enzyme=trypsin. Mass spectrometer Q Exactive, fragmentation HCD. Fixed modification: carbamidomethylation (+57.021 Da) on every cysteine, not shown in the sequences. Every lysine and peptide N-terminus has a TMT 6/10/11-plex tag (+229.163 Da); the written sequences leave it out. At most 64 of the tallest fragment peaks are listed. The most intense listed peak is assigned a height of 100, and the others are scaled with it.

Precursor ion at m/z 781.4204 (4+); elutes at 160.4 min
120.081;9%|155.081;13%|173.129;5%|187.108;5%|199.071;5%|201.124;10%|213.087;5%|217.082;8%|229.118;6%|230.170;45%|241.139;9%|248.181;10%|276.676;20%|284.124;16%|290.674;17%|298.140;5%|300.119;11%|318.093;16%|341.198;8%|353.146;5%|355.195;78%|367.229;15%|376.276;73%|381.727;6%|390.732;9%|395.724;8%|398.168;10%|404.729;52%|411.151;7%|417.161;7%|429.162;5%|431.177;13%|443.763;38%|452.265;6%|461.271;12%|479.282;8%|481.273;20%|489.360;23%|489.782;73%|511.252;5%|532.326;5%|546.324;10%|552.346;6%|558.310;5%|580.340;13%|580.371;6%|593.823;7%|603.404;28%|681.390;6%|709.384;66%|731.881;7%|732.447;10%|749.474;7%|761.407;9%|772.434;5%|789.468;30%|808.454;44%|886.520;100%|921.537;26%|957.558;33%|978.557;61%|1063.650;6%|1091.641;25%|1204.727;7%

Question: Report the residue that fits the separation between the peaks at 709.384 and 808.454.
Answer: The residue mass of valine (V) is 99.068, which matches the gap of 99.070.

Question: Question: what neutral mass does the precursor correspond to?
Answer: 3121.652 Da; that is (m/z − 1.00728) times 4.

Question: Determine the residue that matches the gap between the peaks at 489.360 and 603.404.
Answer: The gap amounts to 114.044; the matching residue is asparagine (N) at residue mass 114.043.

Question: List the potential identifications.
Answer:
1. HNVEVLGILSDDVETDTVAPGENLK [99%]

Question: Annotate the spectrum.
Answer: 155.081 = internal PG, 173.129 = internal LS-28, 199.071 = internal TD-18, 201.124 = internal LS, 217.082 = internal TD, 229.118 = internal VE, 230.170 = cleaved tag, 241.139 = b2^2, 284.124 = internal PGE, 290.674 = b3^2, 318.093 = internal SDD, 355.195 = b4^2, 367.229 = b1, 376.276 = y1, 395.724 = b5-18^2, 398.168 = internal PGEN, 404.729 = b5^2, 417.161 = internal SDDV, 431.177 = internal LSDD, 443.763 = y6^2, 452.265 = b6-18^2, 461.271 = b6^2, 479.282 = y7^2, 481.273 = b2, 489.360 = y2, 489.782 = b7^2, 511.252 = internal PGENL, 546.324 = b8^2, 552.346 = a3, 580.340 = b3, 603.404 = y3, 681.390 = a4, 709.384 = b4, 732.447 = y4, 761.407 = b12^2, 772.434 = y5-17, 789.468 = y5, 808.454 = b5, 886.520 = y6, 921.537 = b6, 957.558 = y7, 978.557 = b7, 1063.650 = a8, 1091.641 = b8, 1204.727 = b9